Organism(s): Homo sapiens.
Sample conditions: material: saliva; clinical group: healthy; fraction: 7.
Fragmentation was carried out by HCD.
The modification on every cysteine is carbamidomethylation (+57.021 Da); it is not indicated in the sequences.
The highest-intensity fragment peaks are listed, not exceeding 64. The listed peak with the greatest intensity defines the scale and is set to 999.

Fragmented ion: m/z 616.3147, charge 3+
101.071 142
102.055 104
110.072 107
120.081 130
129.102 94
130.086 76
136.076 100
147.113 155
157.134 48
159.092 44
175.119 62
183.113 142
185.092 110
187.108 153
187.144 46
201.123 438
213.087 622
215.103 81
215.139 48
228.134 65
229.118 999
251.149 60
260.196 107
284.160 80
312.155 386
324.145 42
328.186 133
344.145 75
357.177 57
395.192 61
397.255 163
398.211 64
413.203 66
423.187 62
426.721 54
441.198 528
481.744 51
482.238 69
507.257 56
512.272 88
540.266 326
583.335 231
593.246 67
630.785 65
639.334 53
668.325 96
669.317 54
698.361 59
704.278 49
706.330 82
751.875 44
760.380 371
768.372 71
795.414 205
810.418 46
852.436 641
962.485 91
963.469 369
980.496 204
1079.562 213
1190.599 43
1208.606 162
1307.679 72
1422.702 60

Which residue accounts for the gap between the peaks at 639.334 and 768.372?
Observed difference: 129.038. Matching residue: glutamate (E). Residue mass: 129.043.

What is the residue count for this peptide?
Its length is 16 residues.

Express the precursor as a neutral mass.
1845.922 Da, calculated as (m/z − 1.00728) × 3.

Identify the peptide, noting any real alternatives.
IDVPDVEVQGPDWHLK
Assignment confidence: almost certain, 99%

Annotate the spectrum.
101.071  imm Q
102.055  imm E
110.072  imm H
129.102  y1-H2O
130.086  y1-NH3
147.113  y1
159.092  imm W
185.092  int PD-CO
187.108  int DV-CO
201.123  a2
213.087  int PD
215.103  int DV
228.134  int VQ
229.118  b2
251.149  int HL
260.196  y2
312.155  int DVP
324.145  int WH
328.186  b3
344.145  int DVE
357.177  int EVQ
397.255  y3
398.211  y6²⁺
426.721  y7²⁺
441.198  int PDVE
481.744  y8-H2O²⁺
482.238  y8-NH3²⁺
507.257  y13³⁺
512.272  a5
540.266  b5
583.335  y4
639.334  b6
668.325  int PDVEVQ
698.361  y5
760.380  y13²⁺
768.372  b7
795.414  y6
852.436  y7
962.485  y8-H2O
963.469  y8-NH3
980.496  y8
1079.562  y9
1190.599  y10-H2O
1208.606  y10
1307.679  y11
1422.702  y12